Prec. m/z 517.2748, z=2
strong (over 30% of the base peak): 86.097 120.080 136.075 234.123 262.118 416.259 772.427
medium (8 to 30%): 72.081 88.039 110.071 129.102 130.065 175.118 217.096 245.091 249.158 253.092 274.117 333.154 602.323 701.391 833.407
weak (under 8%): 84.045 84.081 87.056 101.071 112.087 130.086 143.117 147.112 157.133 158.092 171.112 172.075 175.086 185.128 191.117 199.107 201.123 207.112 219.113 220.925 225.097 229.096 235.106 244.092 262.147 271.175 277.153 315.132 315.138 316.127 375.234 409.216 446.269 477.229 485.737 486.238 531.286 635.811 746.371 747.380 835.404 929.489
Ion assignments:
- y1 +R, 175.118
- y4 +GAI, 416.259
- y5 +D, 531.286
- y6 +A, 602.323
- y7 +V, 701.391
- y8 +A, 772.427
- b2 +NF, 262.118
- b3 +A, 333.154
- y1-NH3, 158.092
- y2-NH3, 271.175
- b2-NH3, 245.091
- b3-NH3, 316.127
- b5-NH3, 486.238
- a1, 87.056
- a2, 234.123
- int. AV-CO, 143.117
- int. AI-CO, 157.133
- int. AV, 171.112
- int. AI, 185.128
- int. FA-CO, 191.117
- int. FA, 219.113
- int. ADG, 244.092
- Imm-V, 72.081
- Imm-L/I, 86.097
- Imm-D, 88.039
- Imm-R-NH3, 112.087
- Imm-F, 120.080
Best candidate: NFAVADGAIR
Posterior probability: 0.99
Close rivals: none in contention
Modifications: none; Calculated mass: 1032.5352 Da; Precursor mass error: -0.2 ppm; Intensity explained: 66%; Cleavages seen: 6 of 9; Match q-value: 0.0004; Species: Nitrospira moscoviensis; Measured neutral mass: 1032.535 Da
Likely also present: IYALDHSNDAALSR, 3+, precursor 515.93. Ions: y2 262.147, b2 277.153, y3 375.234, y4 446.269, y7 746.371, y8 833.407

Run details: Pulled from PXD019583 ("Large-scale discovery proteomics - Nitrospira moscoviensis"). The sample analysed here came from Nitrospira moscoviensis. Experimental condition: run type: fraction series; strain: M-1; genome: NZ_CP011801.1; material: cells; medium: NOB mineral salts medium with nitrite; setting: membrane bioreactor, steady state; extract: soluble protein fraction, high pH reversed-phase fractionated; fraction: high pH fraction 3. Digestion: trypsin. Acquisition instrument: Q Exactive.